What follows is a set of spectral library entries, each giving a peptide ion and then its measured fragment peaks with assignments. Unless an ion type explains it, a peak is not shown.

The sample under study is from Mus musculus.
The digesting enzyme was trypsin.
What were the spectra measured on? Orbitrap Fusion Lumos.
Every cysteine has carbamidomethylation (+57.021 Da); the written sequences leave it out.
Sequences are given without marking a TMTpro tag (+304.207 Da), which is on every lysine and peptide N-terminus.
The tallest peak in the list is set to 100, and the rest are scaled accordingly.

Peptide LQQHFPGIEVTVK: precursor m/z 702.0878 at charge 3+
[101.072,12] Imm-Q
[110.072,100] Imm-H
[120.081,11] Imm-F
[155.082,23] int. PG
[268.168,13] int. PGI
[305.216,15] whole tag
[397.214,14] int. PGIE
[406.243,28] b4 2+
[418.300,21] b1
[451.323,43] y1
[546.361,27] b2
[550.397,17] y2
[556.817,7] b7 2+
[613.359,7] b8 2+
[646.426,14] a3
[651.440,22] y3
[674.420,76] b3
[750.512,14] y4
[783.488,14] a4
[811.477,20] b4
[879.557,9] y5
[958.541,6] b5
[1146.729,9] y8
How sure: 99%

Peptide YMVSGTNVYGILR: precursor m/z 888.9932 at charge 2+
[136.076,36] Imm-Y
[158.094,19] y1-NH3
[175.120,100] y1
[231.115,14] int. MV
[271.178,16] y2-NH3
[288.204,9] y2
[305.215,45] whole tag
[334.180,11] int. YGI
[440.285,45] a1
[458.311,19] y4
[468.279,81] b1
[571.330,15] a2
[599.322,66] b2
[604.351,9] y5-NH3
[621.374,26] y5
[670.398,14] a3
[698.392,42] b3
[720.450,25] y6
[785.426,18] b4
[817.467,14] y7-NH3
[834.493,9] y7
[842.444,13] b5
[943.488,20] b6
[992.553,26] y9
[1057.533,34] b7
[1079.591,65] y10
[1156.609,17] b8
[1178.643,43] y11
[1309.700,55] y12
[1472.768,13] b11-NH3
[1602.843,21] b12
[1603.842,28] b12 isotope
How sure: 99%

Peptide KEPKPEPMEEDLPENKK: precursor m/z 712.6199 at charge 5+
[305.216,39] whole tag
[433.784,25] b2 2+
[451.323,49] y1
[465.980,20] b4 3+
[499.338,18] y3 2+
[541.344,44] b6 3+
[563.860,15] y4 2+
[612.387,100] y5 2+
[668.928,38] y6 2+
[698.464,29] b4 2+
[726.445,15] y7 2+
[737.524,13] b1
[741.748,71] b11 3+
[779.449,10] b12 3+
[790.962,13] y8 2+
[811.518,27] b6 2+
[866.564,23] b2
[969.533,28] y11 2+
[1034.048,15] y12 2+
[1112.118,29] b11 2+
[1223.776,25] y5
How sure: 99%